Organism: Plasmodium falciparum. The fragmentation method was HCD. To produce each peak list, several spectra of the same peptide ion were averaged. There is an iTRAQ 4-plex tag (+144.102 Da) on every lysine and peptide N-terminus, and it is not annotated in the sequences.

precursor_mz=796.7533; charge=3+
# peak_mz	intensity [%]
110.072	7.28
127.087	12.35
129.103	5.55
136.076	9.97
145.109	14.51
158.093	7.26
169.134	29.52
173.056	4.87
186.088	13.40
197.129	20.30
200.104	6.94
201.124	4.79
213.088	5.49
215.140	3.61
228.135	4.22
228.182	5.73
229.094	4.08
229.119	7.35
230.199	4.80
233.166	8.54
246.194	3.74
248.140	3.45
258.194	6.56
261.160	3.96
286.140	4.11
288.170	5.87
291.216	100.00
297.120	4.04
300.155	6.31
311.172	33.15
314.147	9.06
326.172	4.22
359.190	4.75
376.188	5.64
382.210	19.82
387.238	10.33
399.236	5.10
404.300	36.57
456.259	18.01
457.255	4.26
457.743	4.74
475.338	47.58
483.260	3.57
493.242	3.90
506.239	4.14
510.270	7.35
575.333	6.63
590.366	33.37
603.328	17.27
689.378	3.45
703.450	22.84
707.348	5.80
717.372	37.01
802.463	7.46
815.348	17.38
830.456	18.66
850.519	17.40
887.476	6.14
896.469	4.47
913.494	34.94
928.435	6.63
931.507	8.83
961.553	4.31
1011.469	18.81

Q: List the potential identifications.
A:
1. LES[+79.9663]FNLTPVNAQFIDAIK	99%

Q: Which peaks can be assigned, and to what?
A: [(145.11, "tag ion"), (158.09, "int(NA-CO)"), (169.13, "int(PV-CO)"), (186.09, "int(NA)"), (197.13, "int(PV)"), (200.10, "int(AQ)"), (201.12, "int(ID-CO)"), (215.14, "int(LT)"), (228.14, "int(NL)"), (229.12, "int(ID)"), (230.20, "a(1)"), (233.17, "int(FI-CO)"), (258.19, "b(1)"), (261.16, "int(FI)"), (291.22, "y(1)"), (300.16, "int(IDA)"), (311.17, "int(PVN)"), (314.15, "int(NAQ)"), (376.19, "int(FID)"), (382.21, "int(PVNA)"), (387.24, "b(2)"), (404.30, "y(2)"), (456.26, "b(3)-H3PO4"), (457.26, "b(3)-H3PO4 M+1"), (475.34, "y(3)"), (510.27, "int(PVNAQ)"), (590.37, "y(4)"), (603.33, "b(4)-H3PO4"), (703.45, "y(5)"), (717.37, "b(5)-H3PO4"), (815.35, "b(5)"), (830.46, "b(6)-H3PO4"), (850.52, "y(6)"), (928.44, "b(6)"), (931.51, "b(7)-H3PO4"), (961.55, "y(7)-NH3"), (1011.47, "b(7)-H2O")]

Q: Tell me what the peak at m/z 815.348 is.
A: For m/z 815.348, the assignment is b(5): the first 5 residues (LESFN), charge 1+.

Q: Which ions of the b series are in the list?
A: b1, b2, b5 and b6.

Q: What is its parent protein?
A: Aminopeptidase N (M1AAP, O96935), residues 791 to 808.